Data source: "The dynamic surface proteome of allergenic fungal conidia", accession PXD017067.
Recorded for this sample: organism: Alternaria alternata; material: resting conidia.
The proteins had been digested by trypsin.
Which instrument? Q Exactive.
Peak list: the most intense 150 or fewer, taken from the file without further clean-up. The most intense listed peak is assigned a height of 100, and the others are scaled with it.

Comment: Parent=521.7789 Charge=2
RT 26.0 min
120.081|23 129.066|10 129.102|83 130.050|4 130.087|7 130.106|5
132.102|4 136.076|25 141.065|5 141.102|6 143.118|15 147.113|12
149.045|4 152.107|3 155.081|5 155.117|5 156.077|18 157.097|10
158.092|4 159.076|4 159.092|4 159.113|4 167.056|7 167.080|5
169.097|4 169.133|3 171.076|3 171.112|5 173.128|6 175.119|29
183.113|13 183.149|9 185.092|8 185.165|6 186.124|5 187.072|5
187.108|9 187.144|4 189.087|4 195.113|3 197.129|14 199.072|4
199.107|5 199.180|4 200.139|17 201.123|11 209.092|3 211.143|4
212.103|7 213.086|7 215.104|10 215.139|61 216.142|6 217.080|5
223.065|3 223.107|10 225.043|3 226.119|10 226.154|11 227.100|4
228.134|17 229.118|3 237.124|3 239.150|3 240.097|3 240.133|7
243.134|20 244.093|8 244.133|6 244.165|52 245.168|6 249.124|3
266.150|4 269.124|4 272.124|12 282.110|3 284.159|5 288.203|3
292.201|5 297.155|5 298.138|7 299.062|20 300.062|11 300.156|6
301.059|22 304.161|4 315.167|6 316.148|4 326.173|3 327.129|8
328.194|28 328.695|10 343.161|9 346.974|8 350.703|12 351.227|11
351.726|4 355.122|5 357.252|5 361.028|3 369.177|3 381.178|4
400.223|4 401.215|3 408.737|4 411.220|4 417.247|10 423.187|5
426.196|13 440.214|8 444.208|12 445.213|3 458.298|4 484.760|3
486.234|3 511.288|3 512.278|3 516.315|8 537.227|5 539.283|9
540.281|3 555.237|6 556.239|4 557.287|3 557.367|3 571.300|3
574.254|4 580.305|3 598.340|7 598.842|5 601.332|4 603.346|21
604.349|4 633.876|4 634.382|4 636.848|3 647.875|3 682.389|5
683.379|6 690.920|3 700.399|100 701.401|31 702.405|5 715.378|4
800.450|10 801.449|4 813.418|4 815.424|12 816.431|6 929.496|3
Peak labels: 175.12 is y(1) +R | 304.16 is y(2) +E | 417.25 is y(3) +L | 516.32 is y(4) +V | 603.35 is y(5) +S | 700.40 is y(6) +P | 350.70 is y(6) 2+ | 815.42 is y(7) +D | 129.07 is b(2) +AG | 228.13 is b(3) +V | 343.16 is b(4) +D | 440.21 is b(5) +P | 158.09 is y(1)-NH3 | 400.22 is y(3)-NH3 | 682.39 is y(6)-H2O | 200.14 is a(3) | 315.17 is a(4) | 266.15 is int(PSV-H2O) | 272.12 is int(GVD) | 284.16 is int(PSV) | 369.18 is int(GVDP) | 604.35 is y(5) 13C | 701.40 is y(6) 13C | 702.41 is y(6) 13C2 | 816.43 is y(7) 13C
Top candidate: AGVDPSVLER
How sure: 0.99
Other possibilities: none
PTMs: none; Chemical formula: C44H75N13O16; Theoretical neutral mass: 1041.5455 Da; Mass error: -2.1 ppm; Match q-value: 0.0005; From protein: Serine/threonine-protein kinase srk1 (AA0117_g9542, A0A4V1WQS9); Measured neutral mass: 1041.543 Da